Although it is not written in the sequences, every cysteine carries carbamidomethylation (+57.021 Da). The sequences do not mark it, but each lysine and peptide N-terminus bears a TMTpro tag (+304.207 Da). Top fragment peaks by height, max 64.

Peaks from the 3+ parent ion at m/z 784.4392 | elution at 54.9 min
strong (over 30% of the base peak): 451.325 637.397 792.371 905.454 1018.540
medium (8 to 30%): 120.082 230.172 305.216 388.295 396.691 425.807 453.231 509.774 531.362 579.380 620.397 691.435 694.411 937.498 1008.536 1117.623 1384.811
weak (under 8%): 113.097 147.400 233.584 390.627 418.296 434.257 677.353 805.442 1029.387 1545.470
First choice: EQDDLLVLLADQDQK
Match confidence: near certain, 99%
PTMs: only the fixed ones
Calculated monoisotopic mass: 2350.2877 Da
Precursor mass error: +3.4 ppm
Share of listed intensity explained: 65%
Bonds covered: 11 of 14
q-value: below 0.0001
From protein: General vesicular transport factor p115 (Uso1, Q9Z1Z0)
Protein's organism: Mus musculus
Observed mass: 2350.296 Da
Order taken from the database: Q2-D3, D11-Q12
Fragment matches: 451.325 y(1), 579.380 y(2), 694.411 y(3), 937.498 y(5), 1008.536 y(6), 434.257 b(1), 677.353 b(3), 792.371 b(4), 905.454 b(5), 1018.540 b(6), 1117.623 b(7), 805.442 y(4)-17, 305.216 whole tag

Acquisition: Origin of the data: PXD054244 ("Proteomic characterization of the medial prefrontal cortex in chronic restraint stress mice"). The sample originates from Mus musculus. Sample conditions: material: medial prefrontal cortex. Digestion protease: trypsin. Analysis was carried out on Orbitrap Fusion Lumos.